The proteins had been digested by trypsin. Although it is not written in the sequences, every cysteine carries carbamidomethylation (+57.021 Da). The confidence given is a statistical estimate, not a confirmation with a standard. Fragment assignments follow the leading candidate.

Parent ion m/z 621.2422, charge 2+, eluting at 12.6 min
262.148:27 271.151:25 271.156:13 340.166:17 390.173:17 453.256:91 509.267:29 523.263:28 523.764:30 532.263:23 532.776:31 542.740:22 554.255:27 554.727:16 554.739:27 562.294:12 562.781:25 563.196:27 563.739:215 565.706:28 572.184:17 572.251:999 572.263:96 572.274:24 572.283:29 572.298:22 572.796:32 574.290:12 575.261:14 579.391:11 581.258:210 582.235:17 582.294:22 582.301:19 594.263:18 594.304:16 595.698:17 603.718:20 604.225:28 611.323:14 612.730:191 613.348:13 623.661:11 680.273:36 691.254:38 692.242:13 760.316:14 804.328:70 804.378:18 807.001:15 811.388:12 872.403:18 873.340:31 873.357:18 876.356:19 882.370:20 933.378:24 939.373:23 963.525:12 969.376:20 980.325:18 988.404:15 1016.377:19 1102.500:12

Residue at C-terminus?
R = arginine.

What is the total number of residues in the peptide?
Residues: 9.

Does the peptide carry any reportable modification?
Yes. What should be reported: phosphorylation on S3 and phosphorylation on Y7.

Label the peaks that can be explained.
262.15 -> y2, 271.15 -> b2, 453.26 -> b4-H3PO4, 572.25 -> precursor-H3PO4++, 582.30 -> b5-H3PO4, 612.73 -> precursor-NH3++, 680.27 -> b5, 804.33 -> y6, 873.36 -> y7-H3PO4, 969.38 -> b8-H3PO4, 980.33 -> b7

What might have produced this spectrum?
RNS(ph)LEGY(ph)SR [99%]